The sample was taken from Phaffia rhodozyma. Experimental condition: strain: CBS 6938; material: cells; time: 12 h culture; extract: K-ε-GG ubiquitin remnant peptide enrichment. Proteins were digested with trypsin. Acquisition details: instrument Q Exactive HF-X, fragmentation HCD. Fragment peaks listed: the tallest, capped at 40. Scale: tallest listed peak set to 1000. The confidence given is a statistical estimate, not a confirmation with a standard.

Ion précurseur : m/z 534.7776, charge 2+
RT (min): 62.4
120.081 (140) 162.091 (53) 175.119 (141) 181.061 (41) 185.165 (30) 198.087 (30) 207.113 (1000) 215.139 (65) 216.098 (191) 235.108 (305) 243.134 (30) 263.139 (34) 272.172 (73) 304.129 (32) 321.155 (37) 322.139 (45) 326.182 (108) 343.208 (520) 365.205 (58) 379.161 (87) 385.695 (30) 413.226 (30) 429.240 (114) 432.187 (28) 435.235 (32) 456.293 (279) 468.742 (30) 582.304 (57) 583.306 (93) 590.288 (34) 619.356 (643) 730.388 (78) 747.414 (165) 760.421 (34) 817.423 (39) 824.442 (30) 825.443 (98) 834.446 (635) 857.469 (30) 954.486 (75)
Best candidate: SFSQYIPAR (99%)
Modified residues: none; Backbone bonds with an ion: 6 of 8; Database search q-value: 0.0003; Observed mass: 1067.541 Da; Order not fixed by the main ion series: S1-F2, P7-A8
Assigned peaks:
| m/z | ion |
|---|---|
| 120.081 | imm. F |
| 175.119 | y1 |
| 198.087 | int(SQ-H2O) |
| 207.113 | a2 |
| 216.098 | int(SQ) |
| 235.108 | b2 |
| 304.129 | b3-H2O |
| 322.139 | b3 |
| 326.182 | y3-NH3 |
| 343.208 | y3 |
| 379.161 | int(SQY) |
| 432.187 | b4-H2O |
| 456.293 | y4 |
| 619.356 | y5 |
| 730.388 | y6-NH3 |
| 747.414 | y6 |
| 817.423 | y7-NH3 |
| 834.446 | y7 |